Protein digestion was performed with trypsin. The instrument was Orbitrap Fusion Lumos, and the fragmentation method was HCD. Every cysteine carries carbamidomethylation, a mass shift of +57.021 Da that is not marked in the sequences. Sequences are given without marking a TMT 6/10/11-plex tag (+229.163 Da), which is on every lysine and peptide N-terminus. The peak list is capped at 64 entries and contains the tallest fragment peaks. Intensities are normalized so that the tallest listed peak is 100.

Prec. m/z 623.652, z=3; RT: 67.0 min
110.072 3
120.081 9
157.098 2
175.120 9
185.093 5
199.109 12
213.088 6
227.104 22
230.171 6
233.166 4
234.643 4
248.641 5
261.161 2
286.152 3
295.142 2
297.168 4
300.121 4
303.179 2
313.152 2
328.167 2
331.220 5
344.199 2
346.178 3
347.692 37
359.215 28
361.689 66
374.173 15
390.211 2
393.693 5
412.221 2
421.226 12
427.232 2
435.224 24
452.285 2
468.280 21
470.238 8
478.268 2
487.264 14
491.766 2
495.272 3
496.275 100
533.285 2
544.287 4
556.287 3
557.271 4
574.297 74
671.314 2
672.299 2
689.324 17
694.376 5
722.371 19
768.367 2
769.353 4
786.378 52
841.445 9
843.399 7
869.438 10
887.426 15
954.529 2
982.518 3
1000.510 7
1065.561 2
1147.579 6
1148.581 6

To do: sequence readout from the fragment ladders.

The precursor at m/z 623.652 with charge 3+ has a neutral mass of 1867.934 Da.

y ladder as read from the C-terminus, with water plus a proton (19.018) as the base:
y1 175.120: +156.102 = R
y2 303.179: +128.059 = Q
y3 390.211: +87.032 = S
y4 487.264: +97.053 = P
y5 574.297: +87.033 = S
y6 689.324: +115.027 = D
y7 786.378: +97.054 = P
y8 887.426: +101.048 = T
y9 1000.510: +113.084 = L/I
y10 1147.579: +147.069 = F
Mass difference, last y ion to MH+: 721.36 = a gap, left open

b ladder as read from the N-terminus, with a proton (1.007) as the base:
b1 359.215: +358.208 = E with the terminal +229.16
b2 496.275: +137.060 = H
b4 722.371: +226.096 = a gap that could be E + P
b5 869.438: +147.067 = F
b6 982.518: +113.080 = L/I

Reading, N- to C-terminus: EH<gap 226.096>FLTPDSPSQR (unresolved stretches are given as masses). Any L could be I.

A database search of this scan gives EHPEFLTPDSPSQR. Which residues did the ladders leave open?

PE weighs 226.095, for the gap of 226.096.
The peptide's calculated mass is 1867.927 Da.

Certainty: confident, 99%
Interpreted peaks:
y1 +R	175.120
y2 +Q	303.179
y3 +S	390.211
y4 +P	487.264
y5 +S	574.297
y6 +D	689.324
y7 +P	786.378
y7++	393.693
y8 +T	887.426
y9 +L	1000.510
y10 +F	1147.579
b1 +E	359.215
b2 +H	496.275
b2++	248.641
b3++ +P	297.168
b4 +E	722.371
b4++	361.689
b5 +F	869.438
b5++	435.224
b6 +L	982.518
b6++	491.766
y2-NH3	286.152
y4-NH3	470.238
y5-H2O	556.287
y5-NH3	557.271
y6-H2O	671.314
y6-NH3	672.299
y7-H2O	768.367
y7-NH3	769.353
b2-H2O	478.268
b7-H2O	1065.561
b7-H2O++	533.285
a1	331.220
a2	468.280
a4	694.376
a5	841.445
a6	954.529
int. SP-CO	157.098
int. SP	185.093
int. TP	199.109
int. PD	213.088
int. PE	227.104
int. FL-CO	233.166
int. FL	261.161
int. PSQ-H2O	295.142
int. PDS	300.121
int. PSQ	313.152
int. PEF	374.173
imm. H	110.072
imm. F	120.081
intact tag	230.171
y10 isotope	1148.581